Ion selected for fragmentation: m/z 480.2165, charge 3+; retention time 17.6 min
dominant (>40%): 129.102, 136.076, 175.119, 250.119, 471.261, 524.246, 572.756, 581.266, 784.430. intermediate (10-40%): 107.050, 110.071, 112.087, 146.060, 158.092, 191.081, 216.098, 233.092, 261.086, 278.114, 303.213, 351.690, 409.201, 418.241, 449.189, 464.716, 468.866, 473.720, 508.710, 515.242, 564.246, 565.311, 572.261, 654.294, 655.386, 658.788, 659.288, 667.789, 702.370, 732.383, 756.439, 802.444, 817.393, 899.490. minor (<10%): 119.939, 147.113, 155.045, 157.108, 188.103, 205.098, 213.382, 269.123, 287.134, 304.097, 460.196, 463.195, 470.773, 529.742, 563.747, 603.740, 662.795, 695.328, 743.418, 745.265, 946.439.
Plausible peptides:
1) NYNTEDHFDRK: confident
Mods: none
Molecular formula: C61H87N19O22
Theoretical neutral mass: 1437.6273 Da
Mass error: +0.3 ppm
Intensity explained: 55%
Backbone bonds with an ion: 10 of 10
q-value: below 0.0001
Stretches of unproven order: none
Assigned peaks: y_1 +K = 147.113; y_2 +R = 303.213; y_3 +D = 418.241; y_4 +F = 565.311; y_5 +H = 702.370; y_5^2 = 351.690; y_6 +D = 817.393; y_6^2 = 409.201; y_7 +E = 946.439; y_7^2 = 473.720; y_8^2 +T = 524.246; y_9^2 +N = 581.266; y_10^2 +Y = 662.795; b_2 +NY = 278.114; y_1-18 = 129.102; y_7-18^2 = 464.716; y_8-18^2 = 515.242; y_9-18^2 = 572.261; y_9-17^2 = 572.756; y_10-17^2 = 654.294; b_2-17 = 261.086; a_2 = 250.119; int. NT-28 = 188.103; int. NT = 216.098; H immonium = 110.071; R-17 immonium = 112.087; Y immonium = 136.076

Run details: The sample was sourced from Maribacter sp. MAR_2009_72. Sample conditions: strain: MAR_2009_72 (DSM 29384); material: cells; medium: HaHa_100V with 0.3 g/L casamino acids; treatment: galactose; dose: 2 g/L; time: harvest at OD600 0.25. Protein digestion was performed with trypsin. Which instrument and fragmentation? Q Exactive HF and HCD.